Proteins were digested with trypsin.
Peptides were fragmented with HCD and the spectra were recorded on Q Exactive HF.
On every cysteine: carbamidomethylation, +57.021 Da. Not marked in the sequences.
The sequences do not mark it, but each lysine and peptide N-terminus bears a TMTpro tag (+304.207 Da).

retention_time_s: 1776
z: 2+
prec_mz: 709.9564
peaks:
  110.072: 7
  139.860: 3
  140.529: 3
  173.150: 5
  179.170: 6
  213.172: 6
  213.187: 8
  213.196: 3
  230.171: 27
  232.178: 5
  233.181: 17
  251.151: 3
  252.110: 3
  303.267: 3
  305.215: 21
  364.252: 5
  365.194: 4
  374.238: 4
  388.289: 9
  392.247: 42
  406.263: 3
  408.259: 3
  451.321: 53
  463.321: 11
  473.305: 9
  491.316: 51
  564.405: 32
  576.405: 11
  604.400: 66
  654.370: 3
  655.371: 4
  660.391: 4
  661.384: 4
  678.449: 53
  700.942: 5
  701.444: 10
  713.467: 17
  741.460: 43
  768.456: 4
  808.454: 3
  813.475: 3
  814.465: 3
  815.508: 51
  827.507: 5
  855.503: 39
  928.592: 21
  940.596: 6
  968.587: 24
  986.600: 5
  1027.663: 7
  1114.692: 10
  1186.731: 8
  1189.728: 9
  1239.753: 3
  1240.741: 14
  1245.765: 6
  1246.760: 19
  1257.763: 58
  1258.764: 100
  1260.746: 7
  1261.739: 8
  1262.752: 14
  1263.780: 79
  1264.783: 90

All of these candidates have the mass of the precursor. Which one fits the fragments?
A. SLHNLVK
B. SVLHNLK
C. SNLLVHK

Final answer: B, SVLHNLK.

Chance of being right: 99%
Fragment annotation:
  110.072 immonium H
  251.151 internal LH
  252.110 internal HN
  305.215 intact tag
  364.252 a1
  365.194 internal LHN
  392.247 b1
  408.259 y4 2+
  451.321 y1
  463.321 a2
  473.305 b2-H2O
  491.316 b2
  564.405 y2
  576.405 a3
  604.400 b3
  678.449 y3
  700.942 parent-H2O 2+
  701.444 parent-NH3 2+
  713.467 a4
  741.460 b4
  815.508 y4
  827.507 a5
  855.503 b5
  928.592 y5
  940.596 a6
  968.587 b6
  1027.663 y6